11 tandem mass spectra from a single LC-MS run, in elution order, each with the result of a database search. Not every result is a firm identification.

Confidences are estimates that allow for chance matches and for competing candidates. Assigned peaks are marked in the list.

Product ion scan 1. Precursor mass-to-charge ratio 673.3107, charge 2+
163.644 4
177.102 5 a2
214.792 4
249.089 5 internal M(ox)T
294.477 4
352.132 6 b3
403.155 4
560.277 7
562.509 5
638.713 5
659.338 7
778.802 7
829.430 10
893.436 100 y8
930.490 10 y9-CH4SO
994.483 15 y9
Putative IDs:
1. GFM(ox)TPQTSSM(ox)VK - 60%

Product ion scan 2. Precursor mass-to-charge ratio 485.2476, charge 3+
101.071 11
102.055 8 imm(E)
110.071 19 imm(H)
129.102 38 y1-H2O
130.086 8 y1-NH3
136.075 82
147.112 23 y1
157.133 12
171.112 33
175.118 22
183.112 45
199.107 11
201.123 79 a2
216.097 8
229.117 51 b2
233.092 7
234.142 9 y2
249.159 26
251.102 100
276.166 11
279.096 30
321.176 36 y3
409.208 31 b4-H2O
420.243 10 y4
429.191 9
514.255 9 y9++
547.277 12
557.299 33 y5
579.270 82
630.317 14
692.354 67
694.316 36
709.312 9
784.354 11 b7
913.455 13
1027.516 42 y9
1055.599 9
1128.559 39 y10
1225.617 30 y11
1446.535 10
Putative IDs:
1. LDPTNNELHVSSK - 99%
PTMs: none | Order taken from the database: L1-D2, N5-E7

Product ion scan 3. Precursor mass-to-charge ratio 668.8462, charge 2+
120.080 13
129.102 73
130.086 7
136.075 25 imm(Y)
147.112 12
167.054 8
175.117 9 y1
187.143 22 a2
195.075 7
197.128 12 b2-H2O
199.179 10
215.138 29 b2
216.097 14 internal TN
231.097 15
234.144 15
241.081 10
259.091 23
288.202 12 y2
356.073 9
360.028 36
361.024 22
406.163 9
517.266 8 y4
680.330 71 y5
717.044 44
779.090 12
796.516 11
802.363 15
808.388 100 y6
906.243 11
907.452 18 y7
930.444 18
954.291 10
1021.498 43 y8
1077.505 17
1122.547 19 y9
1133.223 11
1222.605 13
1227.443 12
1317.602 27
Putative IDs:
1. LTTNVQYDNIR - 99%
PTMs: none | Order taken from the database: L1-T2, D8-N9

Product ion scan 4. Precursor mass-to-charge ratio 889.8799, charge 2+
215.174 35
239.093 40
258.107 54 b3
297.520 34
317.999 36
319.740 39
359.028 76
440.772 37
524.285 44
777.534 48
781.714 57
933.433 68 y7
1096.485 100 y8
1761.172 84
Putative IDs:
1. ADAYDFYEEENEKR - 60%

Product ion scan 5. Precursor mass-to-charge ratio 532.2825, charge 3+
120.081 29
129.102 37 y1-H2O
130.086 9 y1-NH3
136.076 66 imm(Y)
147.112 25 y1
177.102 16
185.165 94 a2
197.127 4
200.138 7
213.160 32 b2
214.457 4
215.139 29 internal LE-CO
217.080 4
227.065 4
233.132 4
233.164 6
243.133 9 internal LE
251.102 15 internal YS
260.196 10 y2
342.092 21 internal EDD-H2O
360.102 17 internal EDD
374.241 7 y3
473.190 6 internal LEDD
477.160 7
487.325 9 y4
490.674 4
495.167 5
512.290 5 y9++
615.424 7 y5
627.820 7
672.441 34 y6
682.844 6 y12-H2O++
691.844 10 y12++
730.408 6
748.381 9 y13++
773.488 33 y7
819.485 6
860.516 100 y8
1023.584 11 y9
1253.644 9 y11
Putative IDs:
1. VLEDDYSTGKLNLK - 99%
PTMs: none | Order taken from the database: none

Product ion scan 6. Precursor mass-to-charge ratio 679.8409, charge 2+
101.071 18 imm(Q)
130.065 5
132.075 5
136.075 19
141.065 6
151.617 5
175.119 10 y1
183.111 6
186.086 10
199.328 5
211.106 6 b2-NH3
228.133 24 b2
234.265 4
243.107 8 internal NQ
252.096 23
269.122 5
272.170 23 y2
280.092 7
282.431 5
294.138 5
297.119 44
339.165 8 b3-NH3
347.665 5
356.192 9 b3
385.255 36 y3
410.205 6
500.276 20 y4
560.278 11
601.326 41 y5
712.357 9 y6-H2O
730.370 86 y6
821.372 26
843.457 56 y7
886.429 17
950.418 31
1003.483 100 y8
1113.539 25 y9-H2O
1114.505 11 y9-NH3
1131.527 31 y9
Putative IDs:
1. LNQC(cam)LETDLPR - 99%
PTMs: carbamidomethylation on C4 | Order taken from the database: L1-N2

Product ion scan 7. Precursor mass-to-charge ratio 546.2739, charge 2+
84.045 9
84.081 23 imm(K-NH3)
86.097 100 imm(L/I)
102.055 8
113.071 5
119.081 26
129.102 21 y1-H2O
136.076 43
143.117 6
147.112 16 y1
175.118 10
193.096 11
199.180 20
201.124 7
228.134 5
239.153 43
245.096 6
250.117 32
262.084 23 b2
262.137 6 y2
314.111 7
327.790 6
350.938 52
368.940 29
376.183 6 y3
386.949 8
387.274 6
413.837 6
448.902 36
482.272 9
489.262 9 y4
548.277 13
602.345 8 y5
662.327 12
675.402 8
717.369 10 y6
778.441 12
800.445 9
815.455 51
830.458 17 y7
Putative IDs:
1. TC(cam)IDILNDK - 99%
PTMs: carbamidomethylation on C2 | Order taken from the database: T1-C2

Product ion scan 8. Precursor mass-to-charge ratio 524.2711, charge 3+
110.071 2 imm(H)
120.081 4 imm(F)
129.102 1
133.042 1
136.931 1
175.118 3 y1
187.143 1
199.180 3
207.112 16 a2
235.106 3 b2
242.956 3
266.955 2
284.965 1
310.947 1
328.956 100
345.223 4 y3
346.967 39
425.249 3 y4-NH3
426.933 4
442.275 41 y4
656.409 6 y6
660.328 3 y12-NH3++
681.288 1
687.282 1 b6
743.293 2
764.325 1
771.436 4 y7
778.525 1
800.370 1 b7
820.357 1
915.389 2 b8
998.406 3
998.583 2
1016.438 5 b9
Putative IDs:
1. SFSNHNLDTLPGIR - 99%
PTMs: none | Order taken from the database: S1-F2, S3-N6, G12-I13

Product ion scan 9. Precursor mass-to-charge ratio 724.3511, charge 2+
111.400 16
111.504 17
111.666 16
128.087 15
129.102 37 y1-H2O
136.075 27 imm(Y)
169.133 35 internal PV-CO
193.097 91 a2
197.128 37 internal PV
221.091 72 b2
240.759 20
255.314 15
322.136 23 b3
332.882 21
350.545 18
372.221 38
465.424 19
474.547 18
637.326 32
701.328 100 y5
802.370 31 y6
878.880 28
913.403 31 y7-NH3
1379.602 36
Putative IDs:
1. GYTPVQTPYFM(ox)K - 90%
PTMs: oxidation on M11 | Order taken from the database: G1-Y2, P4-Q6, P8-K12

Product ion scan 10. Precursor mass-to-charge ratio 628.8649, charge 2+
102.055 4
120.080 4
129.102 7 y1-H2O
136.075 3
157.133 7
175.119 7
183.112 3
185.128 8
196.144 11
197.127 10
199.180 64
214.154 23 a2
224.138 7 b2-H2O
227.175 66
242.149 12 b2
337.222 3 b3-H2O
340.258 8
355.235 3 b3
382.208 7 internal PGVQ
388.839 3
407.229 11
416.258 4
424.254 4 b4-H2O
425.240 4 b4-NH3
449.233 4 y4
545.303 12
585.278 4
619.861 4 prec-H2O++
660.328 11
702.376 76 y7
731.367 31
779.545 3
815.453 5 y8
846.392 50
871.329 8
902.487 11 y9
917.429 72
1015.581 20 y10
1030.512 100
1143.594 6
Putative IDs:
1. QILSLPGVQSSK - 90%
PTMs: none | Order taken from the database: Q1-I2, P6-V8, Q9-K12
Further peaks fit a co-eluting peptide: ILLADADELQR, charge 2, m/z 628.84; its peaks: y1 175.12, b2 227.18, b3 340.26, y3 416.26, y4 545.30, y5 660.33, y6 731.37, y7 846.39, y8 917.43, y9 1030.51, y10 1143.59

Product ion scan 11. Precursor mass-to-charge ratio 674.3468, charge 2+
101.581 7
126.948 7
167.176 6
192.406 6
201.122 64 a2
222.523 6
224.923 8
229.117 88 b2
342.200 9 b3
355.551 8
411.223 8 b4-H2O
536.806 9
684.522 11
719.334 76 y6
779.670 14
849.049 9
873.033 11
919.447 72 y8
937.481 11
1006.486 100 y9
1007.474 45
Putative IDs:
1. DLLSSLTNTNNR - 90%
PTMs: none | Order taken from the database: D1-L2, S5-L6, T7-R12

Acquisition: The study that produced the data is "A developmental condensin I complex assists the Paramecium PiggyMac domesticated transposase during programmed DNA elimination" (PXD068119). The sample analysed here came from Paramecium tetraurelia. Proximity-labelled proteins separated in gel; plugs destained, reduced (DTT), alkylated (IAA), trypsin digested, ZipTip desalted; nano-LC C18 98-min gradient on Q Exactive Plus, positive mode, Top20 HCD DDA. Protease for the digest: trypsin.